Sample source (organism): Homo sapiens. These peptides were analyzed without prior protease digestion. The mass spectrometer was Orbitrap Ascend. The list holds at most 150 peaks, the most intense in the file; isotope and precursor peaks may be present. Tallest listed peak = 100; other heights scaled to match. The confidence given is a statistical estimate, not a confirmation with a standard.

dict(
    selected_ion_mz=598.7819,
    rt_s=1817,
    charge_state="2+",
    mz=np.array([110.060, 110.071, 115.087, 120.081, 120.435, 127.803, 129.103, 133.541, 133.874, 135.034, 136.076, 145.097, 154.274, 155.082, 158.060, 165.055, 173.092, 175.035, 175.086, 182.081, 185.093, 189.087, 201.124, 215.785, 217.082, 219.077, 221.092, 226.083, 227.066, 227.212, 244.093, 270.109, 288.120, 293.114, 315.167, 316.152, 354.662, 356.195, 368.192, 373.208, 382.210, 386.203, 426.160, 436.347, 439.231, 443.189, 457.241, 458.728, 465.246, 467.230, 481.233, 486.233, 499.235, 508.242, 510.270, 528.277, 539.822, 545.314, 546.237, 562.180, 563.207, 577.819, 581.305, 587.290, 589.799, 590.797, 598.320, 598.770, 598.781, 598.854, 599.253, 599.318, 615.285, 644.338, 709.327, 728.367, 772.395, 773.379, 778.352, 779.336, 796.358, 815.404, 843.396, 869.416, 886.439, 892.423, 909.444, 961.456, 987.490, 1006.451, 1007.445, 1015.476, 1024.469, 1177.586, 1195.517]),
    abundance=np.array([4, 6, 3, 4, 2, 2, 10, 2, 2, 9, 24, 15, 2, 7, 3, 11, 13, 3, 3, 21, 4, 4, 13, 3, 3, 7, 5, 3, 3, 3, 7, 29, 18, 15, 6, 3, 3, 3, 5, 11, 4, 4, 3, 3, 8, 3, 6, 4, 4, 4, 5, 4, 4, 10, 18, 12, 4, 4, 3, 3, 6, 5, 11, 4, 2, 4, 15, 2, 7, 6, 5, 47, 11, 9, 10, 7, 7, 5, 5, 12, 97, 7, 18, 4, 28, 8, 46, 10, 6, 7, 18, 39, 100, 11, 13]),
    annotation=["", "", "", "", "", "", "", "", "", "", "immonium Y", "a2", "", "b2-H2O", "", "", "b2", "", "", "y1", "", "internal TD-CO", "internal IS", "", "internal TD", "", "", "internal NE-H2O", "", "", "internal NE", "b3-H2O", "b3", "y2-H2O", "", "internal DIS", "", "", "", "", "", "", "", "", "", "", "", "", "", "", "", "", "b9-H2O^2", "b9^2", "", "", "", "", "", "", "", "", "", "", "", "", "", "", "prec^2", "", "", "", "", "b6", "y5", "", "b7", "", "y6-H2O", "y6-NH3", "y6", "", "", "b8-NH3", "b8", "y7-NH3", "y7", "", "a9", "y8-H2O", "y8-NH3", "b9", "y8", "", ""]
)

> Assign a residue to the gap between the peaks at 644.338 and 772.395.
They sit 128.057 apart, and that matches glutamine (Q) (residue mass 128.059).

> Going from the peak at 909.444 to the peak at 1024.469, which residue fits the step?
With a residue mass of 115.027, aspartate (D) matches the gap of 115.025.

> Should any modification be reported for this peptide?
None to report.

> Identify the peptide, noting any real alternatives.
ATDISRQNEY
Posterior probability: 0.99
Not ruled out: nothing close